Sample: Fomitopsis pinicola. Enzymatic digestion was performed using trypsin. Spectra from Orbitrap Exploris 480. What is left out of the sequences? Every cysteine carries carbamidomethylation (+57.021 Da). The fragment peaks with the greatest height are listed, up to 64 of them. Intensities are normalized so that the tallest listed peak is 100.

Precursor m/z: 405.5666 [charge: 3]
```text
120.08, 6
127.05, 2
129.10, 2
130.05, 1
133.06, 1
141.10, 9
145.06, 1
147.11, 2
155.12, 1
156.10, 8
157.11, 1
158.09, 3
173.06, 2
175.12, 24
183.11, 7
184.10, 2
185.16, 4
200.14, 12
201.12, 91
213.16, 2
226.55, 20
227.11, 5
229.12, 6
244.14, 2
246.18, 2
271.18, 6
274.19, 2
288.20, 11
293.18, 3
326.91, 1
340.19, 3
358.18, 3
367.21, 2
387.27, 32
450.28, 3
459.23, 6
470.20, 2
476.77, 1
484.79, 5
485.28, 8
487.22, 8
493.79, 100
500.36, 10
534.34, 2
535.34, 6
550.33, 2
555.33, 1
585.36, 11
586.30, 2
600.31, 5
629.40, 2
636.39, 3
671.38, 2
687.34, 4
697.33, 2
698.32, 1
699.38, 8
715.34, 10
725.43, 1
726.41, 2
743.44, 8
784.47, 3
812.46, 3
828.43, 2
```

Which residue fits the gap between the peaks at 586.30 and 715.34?
A gap of 129.04 fits glutamate (E), residue mass 129.04.

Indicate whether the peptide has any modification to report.
No reportable modification.

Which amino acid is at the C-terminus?
Arginine, symbol R.

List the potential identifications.
DISRNELVIR [0.99]

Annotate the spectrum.
y1-18 157.11
y1-17 158.09
y1 175.12
int LV-28 185.16
a2 201.12
int LV 213.16
b2 229.12
int SR 244.14
y2-17 271.18
y2 288.20
b6^2+ 358.18
y3 387.27
y7^2+ 450.28
y8-18^2+ 484.79
y8-17^2+ 485.28
y8^2+ 493.79
y4 500.36
y9^2+ 550.33
b5 586.30
y5 629.40
a6 687.34
b6-18 697.33
b6-17 698.32
b6 715.34
y6-18 725.43
y6-17 726.41
y6 743.44
b7 828.43

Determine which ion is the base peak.
The peak at m/z 493.79 is y8^2+: the last 8 residues (SRNELVIR), charge 2+.

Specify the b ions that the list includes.
b2, b5, b6 and b7.

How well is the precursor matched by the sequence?
+0.1 ppm, based on a calculated m/z of 405.5666.